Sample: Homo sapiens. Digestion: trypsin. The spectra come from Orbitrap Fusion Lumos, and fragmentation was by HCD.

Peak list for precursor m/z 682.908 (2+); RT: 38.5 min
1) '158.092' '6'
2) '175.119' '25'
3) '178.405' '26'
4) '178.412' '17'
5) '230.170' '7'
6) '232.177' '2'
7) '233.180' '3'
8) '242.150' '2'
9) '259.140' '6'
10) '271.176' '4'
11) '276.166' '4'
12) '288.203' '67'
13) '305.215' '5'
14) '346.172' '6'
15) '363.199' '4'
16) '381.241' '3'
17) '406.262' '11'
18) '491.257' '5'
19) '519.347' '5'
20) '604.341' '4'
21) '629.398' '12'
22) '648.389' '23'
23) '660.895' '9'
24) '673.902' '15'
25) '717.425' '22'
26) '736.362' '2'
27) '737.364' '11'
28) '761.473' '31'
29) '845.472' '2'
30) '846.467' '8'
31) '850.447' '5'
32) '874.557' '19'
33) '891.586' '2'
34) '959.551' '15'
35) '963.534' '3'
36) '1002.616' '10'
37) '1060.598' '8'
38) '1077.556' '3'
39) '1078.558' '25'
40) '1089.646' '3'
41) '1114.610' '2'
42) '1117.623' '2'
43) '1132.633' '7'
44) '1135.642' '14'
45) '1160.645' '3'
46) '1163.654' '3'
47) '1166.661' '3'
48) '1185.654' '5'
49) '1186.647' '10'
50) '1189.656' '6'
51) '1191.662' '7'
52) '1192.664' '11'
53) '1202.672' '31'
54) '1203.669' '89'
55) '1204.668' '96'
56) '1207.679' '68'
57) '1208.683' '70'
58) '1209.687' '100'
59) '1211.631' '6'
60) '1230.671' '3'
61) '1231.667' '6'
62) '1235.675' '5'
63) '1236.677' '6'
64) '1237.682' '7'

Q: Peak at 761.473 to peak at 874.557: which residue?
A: The distance between the peaks is 113.084, which fits the residue mass of leucine or isoleucine (L/I), 113.084.

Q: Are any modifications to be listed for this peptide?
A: Yes, this peptide has a TMTpro tag on the N-terminus.

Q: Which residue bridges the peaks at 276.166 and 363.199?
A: Gap of 87.033 observed, consistent with residue mass 87.032 for serine (S).

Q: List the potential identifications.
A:
1. [+304.2071]-TLELLQSTR (confidence 99%)

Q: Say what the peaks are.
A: 158.092 (y1-NH3), 175.119 (y1), 259.140 (y2-NH3), 276.166 (y2), 305.215 (cleaved tag), 346.172 (y3-NH3), 363.199 (y3), 406.262 (b1), 491.257 (y4), 519.347 (b2), 604.341 (y5), 648.389 (b3), 673.902 (p-H2O^2+), 717.425 (y6), 761.473 (b4), 846.467 (y7), 874.557 (b5), 959.551 (y8), 1002.616 (b6), 1089.646 (b7)

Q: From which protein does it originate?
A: Transcription elongation factor A protein 1 (TCEA1, P23193), residues 37 to 45.

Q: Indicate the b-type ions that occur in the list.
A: b1, b2, b3, b4, b5, b6 and b7.

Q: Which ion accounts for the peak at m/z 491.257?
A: What appears at m/z 491.257 is y4, namely the last 4 residues (QSTR), charge 1+.

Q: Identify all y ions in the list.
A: y1, y2, y3, y4, y5, y6, y7 and y8.